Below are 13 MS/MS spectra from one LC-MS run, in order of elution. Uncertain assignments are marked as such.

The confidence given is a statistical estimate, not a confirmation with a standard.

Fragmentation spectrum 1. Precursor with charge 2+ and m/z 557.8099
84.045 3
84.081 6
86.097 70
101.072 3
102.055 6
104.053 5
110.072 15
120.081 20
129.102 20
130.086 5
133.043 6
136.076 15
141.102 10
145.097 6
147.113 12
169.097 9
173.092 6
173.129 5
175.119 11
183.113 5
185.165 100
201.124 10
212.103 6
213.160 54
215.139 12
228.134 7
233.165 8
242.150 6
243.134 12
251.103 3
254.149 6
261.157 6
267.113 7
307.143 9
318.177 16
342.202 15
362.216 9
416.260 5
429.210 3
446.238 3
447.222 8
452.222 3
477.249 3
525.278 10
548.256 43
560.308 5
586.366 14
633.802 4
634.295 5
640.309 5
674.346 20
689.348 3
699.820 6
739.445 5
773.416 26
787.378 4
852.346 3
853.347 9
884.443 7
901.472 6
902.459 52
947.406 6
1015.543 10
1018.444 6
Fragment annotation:
| m/z | ion |
|---|---|
| 147.113 | y1+ |
| 261.157 | y2+ |
| 318.177 | y3+ |
| 447.222 | y4+ |
| 560.308 | y5+ |
| 674.346 | y6+ |
| 773.416 | y7+ |
| 902.459 | y8+ |
| 1015.543 | y9+ |
| 213.160 | b2+ |
| 342.202 | b3+ |
| 129.102 | y1-H2O+ |
| 130.086 | y1-NH3+ |
| 429.210 | y4-H2O+ |
| 884.443 | y8-H2O+ |
| 185.165 | a2+ |
| 215.139 | internal-LE-CO |
| 228.134 | internal-NL |
| 243.134 | internal-LE |
| 84.045 | immonium E-H2O |
| 84.081 | immonium K-NH3 |
| 86.097 | immonium L/I |
| 102.055 | immonium E |
Candidates: {"VLEVNLQ(+0.98)GNK": 0.95, "VLEVN(+0.98)LQGNK": 0.05}
The doubt is over which residue is modified.
Precursor mass error: +2.0 ppm
Bond coverage: 9 of 9

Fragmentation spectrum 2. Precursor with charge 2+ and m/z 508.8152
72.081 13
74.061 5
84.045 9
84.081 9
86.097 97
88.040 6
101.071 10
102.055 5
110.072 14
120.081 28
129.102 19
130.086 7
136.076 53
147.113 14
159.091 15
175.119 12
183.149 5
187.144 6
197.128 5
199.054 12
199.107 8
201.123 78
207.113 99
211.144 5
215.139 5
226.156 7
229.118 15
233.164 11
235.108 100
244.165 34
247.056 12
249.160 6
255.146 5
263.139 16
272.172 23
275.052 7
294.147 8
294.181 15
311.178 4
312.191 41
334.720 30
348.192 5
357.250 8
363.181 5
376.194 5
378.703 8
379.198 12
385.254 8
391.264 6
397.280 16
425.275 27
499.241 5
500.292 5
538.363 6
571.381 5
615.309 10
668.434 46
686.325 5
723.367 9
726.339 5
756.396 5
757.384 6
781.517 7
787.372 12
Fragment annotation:
| m/z | ion |
|---|---|
| 147.113 | y1+ |
| 244.165 | y2+ |
| 357.250 | y3+ |
| 571.381 | y5+ |
| 668.434 | y6+ |
| 334.720 | y6++ |
| 781.517 | y7+ |
| 391.264 | y7++ |
| 235.108 | b2+ |
| 348.192 | b3+ |
| 129.102 | y1-H2O+ |
| 130.086 | y1-NH3+ |
| 226.156 | y2-H2O+ |
| 207.113 | a2+ |
| 183.149 | internal-LP-CO |
| 187.144 | internal-TI-CO |
| 197.128 | internal-TI-H2O |
| 199.107 | internal-PT |
| 211.144 | internal-LP |
| 215.139 | internal-TI |
| 294.181 | internal-LPT-H2O |
| 312.191 | internal-LPT |
| 425.275 | internal-LPTI |
| 74.061 | immonium T |
| 84.081 | immonium K-NH3 |
| 86.097 | immonium L/I |
| 136.076 | immonium Y |
Candidates: {"AYLPTIIPK isolated at M+1": 0.99}
Bond coverage: 6 of 8

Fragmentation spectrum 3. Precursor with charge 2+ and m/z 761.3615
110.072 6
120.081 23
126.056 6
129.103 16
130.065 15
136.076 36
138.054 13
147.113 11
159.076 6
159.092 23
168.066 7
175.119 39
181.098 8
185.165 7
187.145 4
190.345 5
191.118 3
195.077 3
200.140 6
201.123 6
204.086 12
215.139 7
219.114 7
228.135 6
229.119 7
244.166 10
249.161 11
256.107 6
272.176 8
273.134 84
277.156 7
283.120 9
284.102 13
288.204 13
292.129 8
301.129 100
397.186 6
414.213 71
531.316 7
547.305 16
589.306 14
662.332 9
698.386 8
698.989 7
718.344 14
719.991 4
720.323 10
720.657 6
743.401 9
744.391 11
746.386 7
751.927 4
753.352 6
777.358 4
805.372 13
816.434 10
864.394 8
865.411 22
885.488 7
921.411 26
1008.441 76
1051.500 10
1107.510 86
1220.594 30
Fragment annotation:
| m/z | ion |
|---|---|
| 175.119 | y1+ |
| 288.204 | y2+ |
| 547.305 | y4+ |
| 662.332 | y5+ |
| 777.358 | y6+ |
| 864.394 | y7+ |
| 921.411 | y8+ |
| 1008.441 | y9+ |
| 1107.510 | y10+ |
| 1220.594 | y11+ |
| 301.129 | b2+ |
| 414.213 | b3+ |
| 283.120 | b2-H2O+ |
| 284.102 | b2-NH3+ |
| 397.186 | b3-NH3+ |
| 273.134 | a2+ |
| 159.092 | immonium W |
Candidates: {"NWIVSGSDDMQIR isolated at M+1": 0.99}
Bond coverage: 10 of 12

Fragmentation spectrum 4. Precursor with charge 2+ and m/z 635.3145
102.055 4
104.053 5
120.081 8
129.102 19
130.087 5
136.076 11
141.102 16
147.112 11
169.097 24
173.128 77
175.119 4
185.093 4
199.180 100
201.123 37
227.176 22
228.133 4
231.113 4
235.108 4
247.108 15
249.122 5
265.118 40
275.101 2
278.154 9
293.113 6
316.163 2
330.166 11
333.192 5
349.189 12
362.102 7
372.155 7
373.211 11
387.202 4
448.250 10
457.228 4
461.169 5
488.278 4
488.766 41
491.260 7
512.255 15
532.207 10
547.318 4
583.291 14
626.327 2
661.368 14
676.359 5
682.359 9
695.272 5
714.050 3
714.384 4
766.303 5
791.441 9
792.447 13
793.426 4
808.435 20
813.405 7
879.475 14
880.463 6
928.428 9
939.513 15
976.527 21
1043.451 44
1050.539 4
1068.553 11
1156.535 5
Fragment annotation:
| m/z | ion |
|---|---|
| 147.112 | y1+ |
| 333.192 | y2+ |
| 491.260 | y4+ |
| 661.368 | y6+ |
| 808.435 | y7+ |
| 879.475 | y8+ |
| 976.527 | y9+ |
| 488.766 | y9++ |
| 293.113 | b2+ |
| 129.102 | y1-H2O+ |
| 130.087 | y1-NH3+ |
| 316.163 | y2-NH3+ |
| 275.101 | b2-H2O+ |
| 372.155 | b3-H2O+ |
| 102.055 | a1+ |
| 265.118 | a2+ |
| 228.133 | internal-GLG |
| 120.081 | immonium F |
| 136.076 | immonium Y |
Candidates: {"EYPAFGLGTWK isolated at M+1": 0.90}
Bond coverage: 7 of 10

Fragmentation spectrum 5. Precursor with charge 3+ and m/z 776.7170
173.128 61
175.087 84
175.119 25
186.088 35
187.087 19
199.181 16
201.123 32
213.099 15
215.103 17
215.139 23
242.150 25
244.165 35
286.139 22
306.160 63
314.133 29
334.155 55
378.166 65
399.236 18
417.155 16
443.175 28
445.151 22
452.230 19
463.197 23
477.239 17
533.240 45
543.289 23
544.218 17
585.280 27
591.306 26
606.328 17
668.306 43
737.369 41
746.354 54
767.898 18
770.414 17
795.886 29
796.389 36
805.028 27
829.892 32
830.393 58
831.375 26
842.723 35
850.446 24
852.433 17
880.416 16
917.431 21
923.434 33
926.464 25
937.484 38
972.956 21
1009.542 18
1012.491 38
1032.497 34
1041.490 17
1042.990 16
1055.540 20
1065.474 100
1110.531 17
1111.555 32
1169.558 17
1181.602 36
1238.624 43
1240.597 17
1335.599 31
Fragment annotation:
| m/z | ion |
|---|---|
| 175.119 | y1+ |
| 452.230 | y3+ |
| 668.306 | y5+ |
| 831.375 | y6+ |
| 1065.474 | y8+ |
| 533.240 | y8++ |
| 1335.599 | y12+ |
| 746.354 | y14++ |
| 795.886 | y15++ |
| 852.433 | y16++ |
| 215.103 | b2+ |
| 378.166 | b3+ |
| 477.239 | b4+ |
| 917.431 | y17-NH3++ |
| 796.389 | y15++ 13C |
Candidates: {"VDYVFLVGVGGGVPHYTDYNR isolated at M+1": 0.99}
Bond coverage: 12 of 20

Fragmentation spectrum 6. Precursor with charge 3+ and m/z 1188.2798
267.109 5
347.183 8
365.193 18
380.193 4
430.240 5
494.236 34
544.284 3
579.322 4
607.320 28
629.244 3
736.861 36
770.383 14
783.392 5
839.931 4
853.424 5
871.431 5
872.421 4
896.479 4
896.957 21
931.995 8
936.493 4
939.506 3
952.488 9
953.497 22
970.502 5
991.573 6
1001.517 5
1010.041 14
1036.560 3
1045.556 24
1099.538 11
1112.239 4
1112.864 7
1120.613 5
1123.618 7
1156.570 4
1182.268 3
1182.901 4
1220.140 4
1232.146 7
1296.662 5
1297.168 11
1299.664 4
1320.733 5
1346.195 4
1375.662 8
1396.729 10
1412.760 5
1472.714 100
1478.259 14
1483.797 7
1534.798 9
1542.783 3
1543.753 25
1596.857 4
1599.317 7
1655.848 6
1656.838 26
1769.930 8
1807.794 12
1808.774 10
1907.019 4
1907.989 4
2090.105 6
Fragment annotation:
| m/z | ion |
|---|---|
| 430.240 | y4+ |
| 544.284 | y5+ |
| 1375.662 | y13+ |
| 1472.714 | y14+ |
| 736.861 | y14++ |
| 1543.753 | y15+ |
| 1656.838 | y16+ |
| 1769.930 | y17+ |
| 1232.146 | y24++ |
| 1296.662 | y25++ |
| 1346.195 | y26++ |
| 1396.729 | y27++ |
| 1478.259 | y28++ |
| 1534.798 | y29++ |
| 1599.317 | y30++ |
| 1112.239 | y31+++ |
| 365.193 | b3+ |
| 494.236 | b4+ |
| 607.320 | b5+ |
| 770.383 | b6+ |
| 871.431 | b7+ |
| 970.502 | b8+ |
| 1099.538 | b9+ |
| 1156.570 | b10+ |
| 1655.848 | b15+ |
| 896.957 | b16++ |
| 953.497 | b17++ |
| 1010.041 | b18++ |
| 2090.105 | b19+ |
| 1045.556 | b19++ |
| 347.183 | b3-H2O+ |
| 853.424 | b7-H2O+ |
| 952.488 | b8-H2O+ |
| 1036.560 | b19-H2O++ |
| 579.322 | a5+ |
| 1182.268 | parent-NH3+++ |
| 267.109 | internal-HE |
| 380.193 | internal-IHE |
| 1297.168 | y25++ 13C |
Candidates: {"NIHEIYTVEGPAAFLHILAPPYNSEVAANPSAR isolated at M+1": 0.99}
Bond coverage: 17 of 32

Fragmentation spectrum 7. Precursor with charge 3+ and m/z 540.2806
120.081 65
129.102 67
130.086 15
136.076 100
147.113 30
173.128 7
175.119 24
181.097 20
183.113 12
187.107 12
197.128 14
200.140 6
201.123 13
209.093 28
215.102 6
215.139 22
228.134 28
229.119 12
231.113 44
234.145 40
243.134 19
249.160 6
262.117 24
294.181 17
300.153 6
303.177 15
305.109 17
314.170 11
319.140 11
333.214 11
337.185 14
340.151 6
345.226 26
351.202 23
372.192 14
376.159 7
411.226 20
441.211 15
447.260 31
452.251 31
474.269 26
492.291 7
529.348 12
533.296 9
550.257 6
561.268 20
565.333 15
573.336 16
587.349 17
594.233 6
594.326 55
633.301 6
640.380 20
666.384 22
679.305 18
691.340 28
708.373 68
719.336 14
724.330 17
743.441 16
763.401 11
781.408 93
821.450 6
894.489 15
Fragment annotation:
| m/z | ion |
|---|---|
| 147.113 | y1+ |
| 294.181 | y2+ |
| 351.202 | y3+ |
| 452.251 | y4+ |
| 565.333 | y5+ |
| 666.384 | y6+ |
| 781.408 | y7+ |
| 894.489 | y8+ |
| 243.134 | b2+ |
| 300.153 | b3+ |
| 561.268 | b5+ |
| 724.330 | b6+ |
| 129.102 | y1-H2O+ |
| 130.086 | y1-NH3+ |
| 763.401 | y7-H2O+ |
| 215.139 | a2+ |
| 319.140 | internal-GFN |
| 120.081 | immonium F |
| 136.076 | immonium Y |
Candidates: {"IEGFNYIDTLTGFK isolated at M+1": 0.99}
Bond coverage: 11 of 13

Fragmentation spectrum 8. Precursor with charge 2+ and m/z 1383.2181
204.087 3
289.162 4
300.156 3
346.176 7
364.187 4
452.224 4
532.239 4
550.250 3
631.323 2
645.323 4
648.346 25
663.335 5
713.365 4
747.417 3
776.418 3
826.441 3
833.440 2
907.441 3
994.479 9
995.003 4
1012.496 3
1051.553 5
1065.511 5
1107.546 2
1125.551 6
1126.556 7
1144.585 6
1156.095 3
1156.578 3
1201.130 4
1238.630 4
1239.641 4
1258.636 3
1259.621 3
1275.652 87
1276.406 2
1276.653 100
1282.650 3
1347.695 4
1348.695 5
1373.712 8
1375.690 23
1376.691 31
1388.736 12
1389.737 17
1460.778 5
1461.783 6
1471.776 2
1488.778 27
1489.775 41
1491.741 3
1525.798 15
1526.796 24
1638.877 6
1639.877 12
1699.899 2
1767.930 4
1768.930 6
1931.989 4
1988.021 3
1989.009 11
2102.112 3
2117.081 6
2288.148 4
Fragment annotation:
| m/z | ion |
|---|---|
| 289.162 | y2+ |
| 452.224 | y3+ |
| 648.346 | y5+ |
| 747.417 | y6+ |
| 907.441 | y7+ |
| 994.479 | y8+ |
| 1065.511 | y9+ |
| 1275.652 | y11+ |
| 1388.736 | y12+ |
| 1525.798 | y13+ |
| 1638.877 | y14+ |
| 1767.930 | y15+ |
| 1988.021 | y17+ |
| 364.187 | b3+ |
| 663.335 | b6+ |
| 776.418 | b7+ |
| 833.440 | b8+ |
| 1125.551 | b10+ |
| 1238.630 | b11+ |
| 1375.690 | b12+ |
| 1488.778 | b13+ |
| 631.323 | y5-NH3+ |
| 1258.636 | y11-NH3+ |
| 346.176 | b3-H2O+ |
| 645.323 | b6-H2O+ |
| 1107.546 | b10-H2O+ |
| 1347.695 | a12+ |
| 1460.778 | a13+ |
| 1373.712 | parent-NH3++ |
| 300.156 | internal-IGE |
| 1126.556 | b10+ 13C |
| 1239.641 | b11+ 13C |
| 1276.653 | y11+ 13C |
| 1348.695 | a12+ 13C |
| 1376.691 | b12+ 13C |
| 1389.737 | y12+ 13C |
| 1461.783 | a13+ 13C |
| 1489.775 | b13+ 13C |
| 1526.796 | y13+ 13C |
| 1639.877 | y14+ 13C |
| 1768.930 | y15+ 13C |
| 1989.009 | y17+ 13C |
Candidates: {"ISYIGELGYEIHIPLASC(+57.02)VPVYNR isolated at M+2": 0.99}
Bond coverage: 16 of 23

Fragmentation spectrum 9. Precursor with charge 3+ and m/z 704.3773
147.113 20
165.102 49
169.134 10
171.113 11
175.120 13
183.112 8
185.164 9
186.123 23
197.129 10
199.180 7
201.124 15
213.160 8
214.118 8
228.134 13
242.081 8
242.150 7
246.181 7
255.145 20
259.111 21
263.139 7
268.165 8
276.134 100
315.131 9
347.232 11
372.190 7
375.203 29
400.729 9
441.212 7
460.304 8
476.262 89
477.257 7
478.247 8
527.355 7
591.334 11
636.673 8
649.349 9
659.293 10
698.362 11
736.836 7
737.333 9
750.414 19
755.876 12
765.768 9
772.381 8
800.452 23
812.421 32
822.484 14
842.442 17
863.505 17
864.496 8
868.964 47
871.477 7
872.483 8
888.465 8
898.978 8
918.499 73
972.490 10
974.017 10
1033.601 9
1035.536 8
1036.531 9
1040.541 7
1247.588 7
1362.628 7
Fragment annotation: nothing assigned
Candidates: not identified

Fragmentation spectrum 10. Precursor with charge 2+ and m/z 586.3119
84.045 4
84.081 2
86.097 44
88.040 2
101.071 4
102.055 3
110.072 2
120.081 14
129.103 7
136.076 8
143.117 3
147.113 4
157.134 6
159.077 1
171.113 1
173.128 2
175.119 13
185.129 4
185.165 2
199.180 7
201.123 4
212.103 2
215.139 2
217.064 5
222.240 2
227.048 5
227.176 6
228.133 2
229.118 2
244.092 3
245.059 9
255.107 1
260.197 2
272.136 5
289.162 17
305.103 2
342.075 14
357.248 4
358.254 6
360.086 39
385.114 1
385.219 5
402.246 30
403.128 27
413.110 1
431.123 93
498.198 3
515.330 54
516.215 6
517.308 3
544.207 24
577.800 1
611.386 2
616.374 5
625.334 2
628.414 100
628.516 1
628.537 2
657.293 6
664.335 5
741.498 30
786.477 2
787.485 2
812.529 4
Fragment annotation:
| m/z | ion |
|---|---|
| 175.119 | y1+ |
| 289.162 | y2+ |
| 402.246 | y3+ |
| 515.330 | y4+ |
| 628.414 | y5+ |
| 741.498 | y6+ |
| 812.529 | y7+ |
| 245.059 | b2+ |
| 360.086 | b3+ |
| 431.123 | b4+ |
| 544.207 | b5+ |
| 657.293 | b6+ |
| 272.136 | y2-NH3+ |
| 385.219 | y3-NH3+ |
| 611.386 | y5-NH3+ |
| 227.048 | b2-H2O+ |
| 342.075 | b3-H2O+ |
| 413.110 | b4-H2O+ |
| 217.064 | a2+ |
| 403.128 | a4+ |
| 516.215 | a5+ |
| 577.800 | parent-NH3++ |
| 157.134 | internal-AI-CO |
| 185.129 | internal-AI |
| 199.180 | internal-II-CO |
| 227.176 | internal-II |
| 228.133 | internal-LN |
| 86.097 | immonium L/I |
| 88.040 | immonium D |
Candidates: {"C(+39.99)TDAIILLNR": 0.75}

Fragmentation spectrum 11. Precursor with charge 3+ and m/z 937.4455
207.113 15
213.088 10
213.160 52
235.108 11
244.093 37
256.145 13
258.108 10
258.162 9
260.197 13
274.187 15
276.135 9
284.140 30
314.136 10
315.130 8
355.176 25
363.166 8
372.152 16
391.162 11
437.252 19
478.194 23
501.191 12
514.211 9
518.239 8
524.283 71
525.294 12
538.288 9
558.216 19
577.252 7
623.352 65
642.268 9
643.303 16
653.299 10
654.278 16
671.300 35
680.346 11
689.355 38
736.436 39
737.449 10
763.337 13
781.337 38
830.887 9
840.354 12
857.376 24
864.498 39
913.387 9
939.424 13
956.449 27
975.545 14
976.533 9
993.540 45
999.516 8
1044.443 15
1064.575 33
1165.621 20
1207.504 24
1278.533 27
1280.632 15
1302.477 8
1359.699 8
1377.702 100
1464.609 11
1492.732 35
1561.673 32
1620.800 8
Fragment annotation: nothing assigned
Candidates: unknown

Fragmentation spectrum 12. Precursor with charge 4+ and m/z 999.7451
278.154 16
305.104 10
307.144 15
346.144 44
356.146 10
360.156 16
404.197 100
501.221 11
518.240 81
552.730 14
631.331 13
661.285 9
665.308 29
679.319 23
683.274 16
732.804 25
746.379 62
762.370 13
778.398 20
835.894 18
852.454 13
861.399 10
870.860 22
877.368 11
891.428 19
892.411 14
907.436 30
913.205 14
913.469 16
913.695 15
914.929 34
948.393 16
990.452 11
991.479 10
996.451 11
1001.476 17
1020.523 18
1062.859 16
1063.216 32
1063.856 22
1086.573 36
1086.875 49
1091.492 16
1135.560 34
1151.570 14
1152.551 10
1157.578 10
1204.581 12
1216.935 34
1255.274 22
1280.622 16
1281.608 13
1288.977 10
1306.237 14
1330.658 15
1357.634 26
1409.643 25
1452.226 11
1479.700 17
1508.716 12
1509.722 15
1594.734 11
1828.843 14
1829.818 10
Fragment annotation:
| m/z | ion |
|---|---|
| 278.154 | y2+ |
| 746.379 | y6+ |
| 861.399 | y7+ |
| 990.452 | y8+ |
| 1091.492 | y9+ |
| 1204.581 | y10+ |
| 1479.700 | y13+ |
| 1594.734 | y14+ |
| 1828.843 | y16+ |
| 914.929 | y16++ |
| 996.451 | y17++ |
| 1062.859 | y28+++ |
| 1135.560 | y30+++ |
| 1216.935 | y32+++ |
| 1255.274 | y33+++ |
| 346.144 | b3+ |
| 1452.226 | b26++ |
| 1357.634 | y24-NH3++ |
| 356.146 | internal-PEE |
| 360.156 | internal-DPF |
Candidates: {"MVDPFFASVIRPFGPVIEYPHDGAFLTEDPEEIMK isolated at M+2": 0.90}
Bond coverage: 14 of 34

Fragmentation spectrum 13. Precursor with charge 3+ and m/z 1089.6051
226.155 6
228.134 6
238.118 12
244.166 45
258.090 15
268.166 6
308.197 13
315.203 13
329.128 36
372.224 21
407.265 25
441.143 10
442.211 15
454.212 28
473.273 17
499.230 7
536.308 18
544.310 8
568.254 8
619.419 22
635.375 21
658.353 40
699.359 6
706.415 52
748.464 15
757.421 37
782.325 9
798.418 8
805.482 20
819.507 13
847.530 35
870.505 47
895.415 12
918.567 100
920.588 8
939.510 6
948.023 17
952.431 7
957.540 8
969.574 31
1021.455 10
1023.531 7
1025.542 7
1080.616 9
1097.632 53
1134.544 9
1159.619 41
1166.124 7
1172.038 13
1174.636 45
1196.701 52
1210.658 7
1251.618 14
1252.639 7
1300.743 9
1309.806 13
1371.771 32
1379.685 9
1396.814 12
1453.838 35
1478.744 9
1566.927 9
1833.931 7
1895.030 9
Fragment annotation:
| m/z | ion |
|---|---|
| 244.166 | y2+ |
| 315.203 | y3+ |
| 372.224 | y4+ |
| 473.273 | y5+ |
| 544.310 | y6+ |
| 658.353 | y7+ |
| 757.421 | y8+ |
| 870.505 | y9+ |
| 969.574 | y10+ |
| 1097.632 | y11+ |
| 1196.701 | y12+ |
| 1396.814 | y14+ |
| 1453.838 | y15+ |
| 1566.927 | y16+ |
| 1895.030 | y19+ |
| 948.023 | y19++ |
| 1174.636 | y24++ |
| 407.265 | b4+ |
| 619.419 | b6+ |
| 748.464 | b7+ |
| 847.530 | b8+ |
| 918.567 | b9+ |
| 1300.743 | b13+ |
| 1371.771 | b14+ |
| 226.155 | y2-H2O+ |
| 228.134 | y5-H2O++ |
| 1080.616 | y11-NH3+ |
| 939.510 | y19-NH3++ |
| 1166.124 | y24-NH3++ |
| 258.090 | internal-PC(+57.02) |
| 268.166 | internal-VAP |
| 308.197 | internal-LPP |
| 329.128 | internal-APC(+57.02) |
| 442.211 | internal-PC(+57.02)AL |
| 454.212 | internal-PPGMA |
| 499.230 | internal-PC(+57.02)ALG |
| 536.308 | internal-PPLVE |
| 635.375 | internal-PPLVEV |
Candidates: {"VLPPLVEVAPPGMAPC(+57.02)ALGSLVQVLVNATGAPK isolated at M+1": 0.99}
Bond coverage: 21 of 32

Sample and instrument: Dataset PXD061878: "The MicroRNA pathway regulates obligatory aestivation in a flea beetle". Source species: Psylliodes chrysocephalus. Whole bodies of four females pooled, urea/thiourea extraction, chloroform/methanol precipitation, trypsin digestion in RapiGest, C18 StageTip cleanup; nano-LC reversed phase on Q Exactive HF, data-dependent top-10 HCD, label-free quantification in MaxQuant. Conditions of this sample: material: whole body, adult females (pool of 4). Protein digestion was performed with trypsin. Fragmented by HCD.